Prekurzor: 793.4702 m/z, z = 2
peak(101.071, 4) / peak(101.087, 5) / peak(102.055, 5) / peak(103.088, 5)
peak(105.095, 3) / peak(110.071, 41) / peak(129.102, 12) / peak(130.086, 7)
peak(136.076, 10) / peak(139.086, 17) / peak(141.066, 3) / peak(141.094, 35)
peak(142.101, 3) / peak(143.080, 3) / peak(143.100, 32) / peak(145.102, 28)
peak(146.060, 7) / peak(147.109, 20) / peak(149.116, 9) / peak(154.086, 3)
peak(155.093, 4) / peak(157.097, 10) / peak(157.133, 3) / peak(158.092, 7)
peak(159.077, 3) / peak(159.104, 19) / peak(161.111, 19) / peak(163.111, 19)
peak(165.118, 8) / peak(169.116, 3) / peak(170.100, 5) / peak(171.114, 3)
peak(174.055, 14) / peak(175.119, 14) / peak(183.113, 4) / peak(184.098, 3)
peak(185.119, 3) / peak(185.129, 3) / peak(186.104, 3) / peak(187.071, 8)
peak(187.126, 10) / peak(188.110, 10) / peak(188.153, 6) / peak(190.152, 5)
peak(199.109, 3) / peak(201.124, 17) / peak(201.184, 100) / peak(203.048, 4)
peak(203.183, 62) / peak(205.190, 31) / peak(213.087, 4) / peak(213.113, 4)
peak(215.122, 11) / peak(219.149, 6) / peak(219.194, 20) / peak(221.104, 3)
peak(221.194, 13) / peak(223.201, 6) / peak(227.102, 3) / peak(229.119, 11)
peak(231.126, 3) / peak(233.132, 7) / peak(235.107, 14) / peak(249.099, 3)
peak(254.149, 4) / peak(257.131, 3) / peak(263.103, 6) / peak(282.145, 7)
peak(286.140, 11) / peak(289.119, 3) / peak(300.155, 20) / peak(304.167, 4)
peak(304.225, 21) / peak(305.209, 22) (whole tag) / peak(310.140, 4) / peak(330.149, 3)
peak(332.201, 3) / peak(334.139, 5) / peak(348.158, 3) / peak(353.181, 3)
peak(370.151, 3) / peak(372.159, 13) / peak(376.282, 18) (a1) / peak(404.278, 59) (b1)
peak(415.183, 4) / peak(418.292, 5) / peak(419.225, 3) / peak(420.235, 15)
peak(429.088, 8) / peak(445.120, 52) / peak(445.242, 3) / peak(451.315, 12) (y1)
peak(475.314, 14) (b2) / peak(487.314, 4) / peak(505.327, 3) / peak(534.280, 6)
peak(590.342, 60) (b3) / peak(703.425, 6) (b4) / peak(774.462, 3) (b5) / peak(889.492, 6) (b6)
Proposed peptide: (+304.21)-VADLADFVK(+304.21)
Match confidence: highly likely
Precursor mass error: -4.9 ppm; Share of listed intensity explained: 17%; From protein: Mitochondrial intermediate peptidase (Mipep, Q01992); Stretches of unproven order: F7-V8

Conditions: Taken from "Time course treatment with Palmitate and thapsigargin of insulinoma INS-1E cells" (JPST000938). Organism of origin: Rattus rattus. Sample conditions: material: INS-1E insulinoma cells; strain: INS-1E. Protease: trypsin. Which instrument and fragmentation? LTQ Orbitrap Velos and HCD.